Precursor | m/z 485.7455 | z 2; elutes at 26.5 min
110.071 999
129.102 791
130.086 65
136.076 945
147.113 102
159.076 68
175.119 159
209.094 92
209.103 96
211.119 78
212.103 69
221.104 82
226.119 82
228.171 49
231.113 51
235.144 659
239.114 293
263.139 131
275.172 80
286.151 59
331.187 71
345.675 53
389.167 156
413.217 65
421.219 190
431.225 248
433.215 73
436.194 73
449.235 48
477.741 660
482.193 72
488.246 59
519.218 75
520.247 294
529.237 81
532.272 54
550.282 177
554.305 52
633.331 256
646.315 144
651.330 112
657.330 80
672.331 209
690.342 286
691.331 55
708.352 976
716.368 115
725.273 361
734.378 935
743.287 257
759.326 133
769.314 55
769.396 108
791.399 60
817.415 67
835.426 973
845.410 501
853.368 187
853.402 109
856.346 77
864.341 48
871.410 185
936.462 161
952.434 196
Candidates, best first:
- VYGTTSSGAK (0.99)
Mods: none
Theoretical neutral mass: 969.4767 Da
Error: -0.3 ppm
Intensity explained: 36%
Cleavages seen: 7 of 9
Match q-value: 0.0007
Order taken from the database: G8-A9
Fragment matches: y8 at 708.35; immonium Y at 136.08; y1-H2O at 129.10; a2 at 235.14; y8-H2O at 690.34; y5-H2O at 431.23; y9 at 871.41; y6 at 550.28; b2 at 263.14; y7 at 651.33; y9-H2O at 853.40; y1 at 147.11; y3 at 275.17; y1-NH3 at 130.09; y8-NH3 at 691.33; y6-H2O at 532.27; y8-H2O^2+ at 345.68; y5 at 449.24

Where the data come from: The peptides come from proteins digested with trypsin. These spectra were measured on Orbitrap Exploris 480.